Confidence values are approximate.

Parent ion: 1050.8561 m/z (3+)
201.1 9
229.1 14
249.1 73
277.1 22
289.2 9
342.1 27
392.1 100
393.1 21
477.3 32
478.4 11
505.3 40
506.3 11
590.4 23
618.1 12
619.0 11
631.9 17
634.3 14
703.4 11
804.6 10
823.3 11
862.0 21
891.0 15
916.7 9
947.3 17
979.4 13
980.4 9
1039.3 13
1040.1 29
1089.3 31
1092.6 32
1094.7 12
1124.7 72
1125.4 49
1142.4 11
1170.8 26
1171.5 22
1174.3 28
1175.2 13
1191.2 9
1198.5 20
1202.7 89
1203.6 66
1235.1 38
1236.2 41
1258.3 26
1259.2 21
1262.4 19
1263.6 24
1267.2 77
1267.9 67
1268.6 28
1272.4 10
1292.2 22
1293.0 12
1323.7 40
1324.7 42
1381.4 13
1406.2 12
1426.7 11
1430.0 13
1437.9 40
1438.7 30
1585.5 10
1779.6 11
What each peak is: 201.1 = y2-NH3, 249.1 = a2, 277.1 = b2, 289.2 = y3, 392.1 = b3, 393.1 = b3 iso1, 505.3 = b4, 506.3 = b4 iso1, 590.4 = a5, 618.1 = b5, 631.9 = y12++ or y17+++, 703.4 = y7, 804.6 = b7, 862.0 = y15++, 947.3 = y17++, 979.4 = y9, 980.4 = y9 iso1, 1039.3 = y19++, 1089.3 = y20++, 1124.7 = y21++, 1174.3 = y22++, 1202.7 = y23++, 1262.4 = y12, 1267.2 = y24++, 1323.7 = y25++, 1437.9 = y27++, 1585.5 = y14, 1779.6 = y16
Candidate: YIDLLEGVAVNALGHC(+57.02)YPSVM(+15.99)EATIEAAK - 0.99
Theoretical neutral mass: 3149.5413 Da
Precursor error: +1.6 ppm
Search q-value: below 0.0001
Measured neutral mass: 3149.546 Da
Residues the ladder does not order: Y1-I2, N11-A12, C16-Y17, P18-V20, M21-E22, A23-E26, A27-K29

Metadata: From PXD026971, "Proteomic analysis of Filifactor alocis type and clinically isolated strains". Biological source: Filifactor alocis. Sample conditions: material: cells; medium: fastidious anaerobe agar; time: 3 days; extract: tryptic digest (PreOmics iST). The digest was prepared with trypsin. Which instrument and fragmentation? Orbitrap Fusion and HCD. Low-resolution MS/MS; allow 0.5 m/z on fragment masses.